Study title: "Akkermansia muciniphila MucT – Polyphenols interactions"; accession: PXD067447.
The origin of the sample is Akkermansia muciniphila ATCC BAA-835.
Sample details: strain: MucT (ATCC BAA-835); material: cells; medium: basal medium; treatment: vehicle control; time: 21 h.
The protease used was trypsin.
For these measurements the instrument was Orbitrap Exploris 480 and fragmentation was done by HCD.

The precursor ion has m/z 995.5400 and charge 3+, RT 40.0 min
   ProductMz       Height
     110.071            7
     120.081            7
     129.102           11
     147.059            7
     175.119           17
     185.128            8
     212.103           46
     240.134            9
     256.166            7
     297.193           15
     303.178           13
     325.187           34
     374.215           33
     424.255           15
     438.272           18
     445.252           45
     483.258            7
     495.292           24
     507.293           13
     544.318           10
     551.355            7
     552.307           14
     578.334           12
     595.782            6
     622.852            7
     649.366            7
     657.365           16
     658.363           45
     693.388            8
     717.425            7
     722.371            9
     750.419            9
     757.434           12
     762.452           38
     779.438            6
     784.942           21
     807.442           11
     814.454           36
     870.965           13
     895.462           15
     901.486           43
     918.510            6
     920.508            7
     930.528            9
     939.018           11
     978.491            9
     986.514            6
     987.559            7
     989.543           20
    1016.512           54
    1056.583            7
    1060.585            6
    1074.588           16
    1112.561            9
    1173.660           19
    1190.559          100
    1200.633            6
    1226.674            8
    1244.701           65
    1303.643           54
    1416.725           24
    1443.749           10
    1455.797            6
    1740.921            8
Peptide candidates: {"LAAPAAGPLPAGSVAPNILLC[+71.0371]DSGVNVAAQR": "90%"}
Theoretical neutral mass: 2983.5913 Da; Precursor error: +2.3 ppm; Matched intensity: 77%; Cleavages seen: 24 of 30; From protein: Biotin/lipoyl attachment domain-containing protein (Amuc_0947, B2UQP4); Residues: 248-278; Organism: Akkermansia muciniphila; Measured neutral mass: 2983.598 Da; Stretches of unproven order: L1-A2, P4-A5, G7-P8, P10-G12, P16-N17
Identified fragments:
- y_1, 175.12
- b_2, 185.13
- int. PN, 212.10
- int. AAP, 240.13
- b_3, 256.17
- y_2, 303.18
- int. PNI, 325.19
- y_3, 374.22
- b_5, 424.26
- int. PNIL, 438.27
- y_4, 445.25
- int. PAGSVA, 483.26
- b_6, 495.29
- int. PAAGPL, 507.29
- y_5, 544.32
- int. PNILL, 551.36
- y_11^2, 595.78
- b_8, 649.37
- y_6, 658.36
- y_7, 757.43
- b_9, 762.45
- y_8, 814.45
- y_16^2, 870.97
- y_9, 901.49
- b_12, 987.56
- prec-18^3, 989.54
- y_10, 1016.51
- b_13-18, 1056.58
- b_13, 1074.59
- b_14, 1173.66
- y_11, 1190.56
- b_15, 1244.70
- y_12, 1303.64
- y_13, 1416.73
- b_17, 1455.80
- y_16, 1740.92